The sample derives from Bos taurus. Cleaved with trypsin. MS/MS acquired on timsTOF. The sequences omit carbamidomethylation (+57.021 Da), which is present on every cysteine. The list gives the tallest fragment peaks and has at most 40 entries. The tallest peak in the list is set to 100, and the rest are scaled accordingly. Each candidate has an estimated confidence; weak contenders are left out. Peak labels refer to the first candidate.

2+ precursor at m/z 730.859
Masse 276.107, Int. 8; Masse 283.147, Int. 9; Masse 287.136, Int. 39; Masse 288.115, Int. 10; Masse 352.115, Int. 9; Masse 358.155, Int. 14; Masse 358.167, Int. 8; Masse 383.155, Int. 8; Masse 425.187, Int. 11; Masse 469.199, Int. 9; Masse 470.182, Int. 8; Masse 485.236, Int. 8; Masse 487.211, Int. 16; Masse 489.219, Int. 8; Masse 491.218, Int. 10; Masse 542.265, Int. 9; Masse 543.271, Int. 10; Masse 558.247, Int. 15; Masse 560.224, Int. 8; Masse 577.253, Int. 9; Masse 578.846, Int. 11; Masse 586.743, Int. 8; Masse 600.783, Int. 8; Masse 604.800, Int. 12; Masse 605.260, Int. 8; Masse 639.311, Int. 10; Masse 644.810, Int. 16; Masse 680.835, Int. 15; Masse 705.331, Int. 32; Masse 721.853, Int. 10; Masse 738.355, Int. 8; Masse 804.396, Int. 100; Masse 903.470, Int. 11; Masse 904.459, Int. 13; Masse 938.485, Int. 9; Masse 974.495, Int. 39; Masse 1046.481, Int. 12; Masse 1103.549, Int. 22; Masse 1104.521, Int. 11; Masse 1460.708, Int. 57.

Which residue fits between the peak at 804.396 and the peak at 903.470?
The interval measures 99.074 and matches valine (V), residue mass 99.068.

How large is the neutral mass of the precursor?
Computed: 1459.703 Da. Method: (m/z − 1.00728) × 2.

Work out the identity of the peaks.
485.236	y5
542.265	y6 +G
705.331	y7 +Y
804.396	y8 +V
903.470	y9 +V
974.495	y10 +A
1103.549	y11 +E
644.810	y13(2+) +NA
287.136	b3 +TAN
358.167	b4 +A
487.211	b5 +E
558.247	b6 +A
543.271	y11-H2O(2+)
469.199	b5-H2O
470.182	b5-NH3
639.311	b7-H2O
577.253	b12-NH3(2+)
721.853	p-H2O(2+)
1460.708	p

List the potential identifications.
TANAEAVVYGHGSGK
Estimated confidence: 99%

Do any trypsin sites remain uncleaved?
None present.